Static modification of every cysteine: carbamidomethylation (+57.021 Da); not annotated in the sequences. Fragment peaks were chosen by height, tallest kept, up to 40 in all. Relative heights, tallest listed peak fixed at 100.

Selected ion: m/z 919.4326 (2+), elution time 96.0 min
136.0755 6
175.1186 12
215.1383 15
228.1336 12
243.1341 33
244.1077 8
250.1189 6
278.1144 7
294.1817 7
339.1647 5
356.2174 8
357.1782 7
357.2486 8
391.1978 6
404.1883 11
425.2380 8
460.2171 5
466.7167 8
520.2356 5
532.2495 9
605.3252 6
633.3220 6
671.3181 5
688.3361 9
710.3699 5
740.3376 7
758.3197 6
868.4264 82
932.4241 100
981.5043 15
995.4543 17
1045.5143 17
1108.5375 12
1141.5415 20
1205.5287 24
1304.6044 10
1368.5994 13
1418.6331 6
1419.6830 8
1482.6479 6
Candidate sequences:
* LELNYCIPM(+15.99)GVQGGDR [0.99]
Mods: oxidation on M9
Molecular formula: C77H124N22O26S2
Monoisotopic mass: 1836.8499 Da
Error: +0.4 ppm
Bond coverage: 10 of 15
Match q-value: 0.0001
Protein match: Sorting and assembly machinery component 50 homolog (Samm50, Q8BGH2)
Protein positions: 440-455
Species: Mus musculus
Precursor neutral mass: 1836.851 Da
Order not shown by the fragments: L1-E2, P8-M9, G10-V11, G13-D15
Interpreted peaks: immonium Y (136.0755) | y1 (175.1186) | a2 (215.1383) | int LN (228.1336) | b2 (243.1341) | int NY-CO (250.1189) | int NY (278.1144) | int ELN-H2O (339.1647) | b3 (356.2174) | int ELN (357.1782) | int LNY (391.1978) | y4 (404.1883) | y9^2 (466.7167) | int ELNY (520.2356) | y5 (532.2495) | a5 (605.3252) | b5 (633.3220) | y7-NH3 (671.3181) | y7 (688.3361) | y9-CH4SO (868.4264) | y9 (932.4241) | y10-CH4SO (981.5043) | y10 (1045.5143) | y11-CH4SO (1141.5415) | y11 (1205.5287) | y12-CH4SO (1304.6044) | y12 (1368.5994) | y13 (1482.6479)

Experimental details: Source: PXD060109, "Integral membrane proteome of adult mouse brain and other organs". Source species: Mus musculus. Sample details: genotype: wild type; material: kidney; extract: integral membrane fraction (carbonate-extracted); time: adult. Proteins were digested with trypsin.